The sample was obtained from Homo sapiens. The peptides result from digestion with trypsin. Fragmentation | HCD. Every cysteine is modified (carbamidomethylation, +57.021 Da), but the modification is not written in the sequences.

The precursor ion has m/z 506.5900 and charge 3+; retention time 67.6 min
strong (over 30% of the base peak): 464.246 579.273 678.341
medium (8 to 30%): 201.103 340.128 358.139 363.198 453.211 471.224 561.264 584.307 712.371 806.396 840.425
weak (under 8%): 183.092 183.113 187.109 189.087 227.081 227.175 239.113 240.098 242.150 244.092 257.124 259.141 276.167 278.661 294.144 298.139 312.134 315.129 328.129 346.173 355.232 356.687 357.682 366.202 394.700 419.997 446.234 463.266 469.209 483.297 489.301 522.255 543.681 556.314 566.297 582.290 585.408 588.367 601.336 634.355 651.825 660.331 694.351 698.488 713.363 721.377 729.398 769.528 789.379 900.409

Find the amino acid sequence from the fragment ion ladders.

The precursor appears at m/z 506.5900 with charge 3+; its neutral mass is 1516.748 Da.

y-ion ladder, read starting at the C-terminus, from H2O plus a proton (19.018):
y2 276.167: +257.149 = maybe E + K, or R + T; order not shown
y3 363.198: +87.031 = S
y4 464.246: +101.048 = T
y5 579.273: +115.027 = D
y6 678.341: +99.068 = V
y7 806.396: +128.055 = Q
The gap from the last y ion to the whole peptide (MH+) is 711.36, which corresponds to a gap of unknown composition

Reading from the N-terminal end, the b series starts at a proton (1.007):
b ion 358.139: +357.132 = a gap of unknown composition
b ion 471.224: +113.085 = L/I
b ion 584.307: +113.083 = L/I
b ion 712.371: +128.064 = Q
b ion 840.425: +128.054 = Q

Result: <gap 357.132>LLQQVDTS<gap 257.149>, incomplete where a mass is shown. Mass does not tell L from I, so L stands for either.

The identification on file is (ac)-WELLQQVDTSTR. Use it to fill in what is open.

The gap of 357.132 is (ac)-WE, calculated 357.132.
The gap of 257.149 is TR, calculated 257.149.
The whole peptide comes to 1516.752 Da, against 1516.748 measured.

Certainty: 99%
What each peak is: 276.167 is y2, 363.198 is y3, 464.246 is y4, 579.273 is y5, 678.341 is y6, 806.396 is y7, 358.139 is b2, 471.224 is b3, 584.307 is b4, 712.371 is b5, 840.425 is b6, 259.141 is y2-NH3, 346.173 is y3-NH3, 446.234 is y4-H2O, 561.264 is y5-H2O, 660.331 is y6-H2O, 789.379 is y7-NH3, 394.700 is y7-H2O++, 340.128 is b2-H2O, 453.211 is b3-H2O, 566.297 is b4-H2O, 694.351 is b5-H2O, 201.103 is a1, 556.314 is a4, 189.087 is int TS, 227.175 is int LL, 242.150 is int LQ, 257.124 is int QQ, 355.232 is int LLQ